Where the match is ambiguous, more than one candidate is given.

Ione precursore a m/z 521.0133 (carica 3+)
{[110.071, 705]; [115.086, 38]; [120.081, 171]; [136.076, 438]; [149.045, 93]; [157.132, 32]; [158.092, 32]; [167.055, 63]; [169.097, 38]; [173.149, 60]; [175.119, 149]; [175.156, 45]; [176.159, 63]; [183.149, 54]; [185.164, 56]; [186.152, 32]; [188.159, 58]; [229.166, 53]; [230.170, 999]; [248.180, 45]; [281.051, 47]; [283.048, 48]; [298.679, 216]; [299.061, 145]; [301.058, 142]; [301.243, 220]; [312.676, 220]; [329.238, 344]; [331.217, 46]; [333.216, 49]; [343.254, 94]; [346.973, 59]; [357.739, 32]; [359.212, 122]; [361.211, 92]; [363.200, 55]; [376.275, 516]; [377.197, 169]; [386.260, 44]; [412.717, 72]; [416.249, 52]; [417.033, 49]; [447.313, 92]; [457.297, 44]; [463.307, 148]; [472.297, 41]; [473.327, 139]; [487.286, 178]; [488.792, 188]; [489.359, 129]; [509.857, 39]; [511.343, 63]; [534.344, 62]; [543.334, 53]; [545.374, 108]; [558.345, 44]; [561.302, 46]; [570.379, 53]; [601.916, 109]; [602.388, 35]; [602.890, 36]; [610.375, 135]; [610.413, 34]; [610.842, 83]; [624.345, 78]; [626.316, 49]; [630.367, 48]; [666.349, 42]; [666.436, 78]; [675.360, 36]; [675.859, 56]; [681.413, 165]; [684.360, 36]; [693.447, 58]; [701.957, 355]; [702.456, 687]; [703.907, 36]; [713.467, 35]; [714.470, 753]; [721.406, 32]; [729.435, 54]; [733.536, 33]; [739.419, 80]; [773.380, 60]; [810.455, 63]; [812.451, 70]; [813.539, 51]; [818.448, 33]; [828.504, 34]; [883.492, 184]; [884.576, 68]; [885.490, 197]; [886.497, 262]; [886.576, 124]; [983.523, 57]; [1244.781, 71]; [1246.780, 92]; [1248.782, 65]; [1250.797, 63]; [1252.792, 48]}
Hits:
1. (+229.16)-EIASVVK(+229.16)K(+229.16) 90%
Mods: a TMT 6/10/11-plex tag on the N-terminus, a TMT 6/10/11-plex tag on K7 and a TMT 6/10/11-plex tag on K8
Chemical formula: C63[13C]12H132N13[15N]3O18
Calculated monoisotopic mass: 1560.0219 Da
Mass error: -2.5 ppm
Share of listed intensity explained: 18%
Backbone bonds with an ion: 7 of 7
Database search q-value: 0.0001
From protein: Aspartate aminotransferase, mitochondrial (Got2, P05202)
Observed mass: 1560.018 Da
Ion assignments: {"tag ion": 230.170, "a1": 331.217, "b1": 359.212, "y1": 376.275, "b2": 472.297, "y5++": 509.857, "b3": 543.334, "y6++": 545.374, "y7++": 601.916, "b4": 630.367, "b5": 729.435, "y2": 733.536, "b6": 828.504}

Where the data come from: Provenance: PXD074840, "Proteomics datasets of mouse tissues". Sample origin: Mus musculus. Experimental condition: strain: C57BL/6N; sex: male and female mixed in TMT set. The proteins were cleaved with trypsin. Data were collected with HCD fragmentation on Orbitrap Exploris 240.